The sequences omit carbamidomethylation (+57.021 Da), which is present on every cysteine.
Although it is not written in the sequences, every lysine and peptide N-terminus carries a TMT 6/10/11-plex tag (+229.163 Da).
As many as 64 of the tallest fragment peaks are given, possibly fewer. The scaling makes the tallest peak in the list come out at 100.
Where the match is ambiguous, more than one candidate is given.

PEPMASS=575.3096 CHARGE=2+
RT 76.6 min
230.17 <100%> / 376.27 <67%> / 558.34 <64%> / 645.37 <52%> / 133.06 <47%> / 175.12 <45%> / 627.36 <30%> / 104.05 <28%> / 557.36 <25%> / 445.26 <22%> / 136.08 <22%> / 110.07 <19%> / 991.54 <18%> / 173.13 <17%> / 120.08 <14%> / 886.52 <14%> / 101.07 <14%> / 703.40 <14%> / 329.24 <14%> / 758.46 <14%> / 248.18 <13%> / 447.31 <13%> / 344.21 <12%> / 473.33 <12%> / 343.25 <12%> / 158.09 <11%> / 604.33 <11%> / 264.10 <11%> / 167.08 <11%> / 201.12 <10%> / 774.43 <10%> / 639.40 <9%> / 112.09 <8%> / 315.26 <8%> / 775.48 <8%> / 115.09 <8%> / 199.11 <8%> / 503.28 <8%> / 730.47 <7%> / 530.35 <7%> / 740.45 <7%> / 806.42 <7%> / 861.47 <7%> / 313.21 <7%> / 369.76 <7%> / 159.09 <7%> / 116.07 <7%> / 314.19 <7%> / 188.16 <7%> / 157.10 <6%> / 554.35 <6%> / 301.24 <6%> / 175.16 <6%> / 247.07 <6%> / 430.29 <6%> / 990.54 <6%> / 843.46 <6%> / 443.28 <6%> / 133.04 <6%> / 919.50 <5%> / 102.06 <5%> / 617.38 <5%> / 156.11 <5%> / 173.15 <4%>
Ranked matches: {"NTLSLQMN": "firm, 99%"}
Elemental formula: C45[13C]4H85N12[15N]O16S; Calculated mass: 1148.6062 Da; Backbone bonds with an ion: 7 of 7; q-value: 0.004; Organism: Felis catus; Measured neutral mass: 1148.605 Da
Fragment annotation:
mz,ion
101.07,immonium Q
104.05,immonium M
133.06,y1+
230.17,whole tag
247.07,y2-NH3+
264.10,y2+
344.21,b1+
445.26,b2+
530.35,a3+
558.34,b3+
617.38,a4+
627.36,b4-H2O+
645.37,b4+
730.47,a5+
740.45,b5-H2O+
758.46,b5+
886.52,b6+

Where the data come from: Sample source (organism): Felis catus. Sample conditions: material: serum. enzyme=trypsin. Note that the instrument was Q Exactive.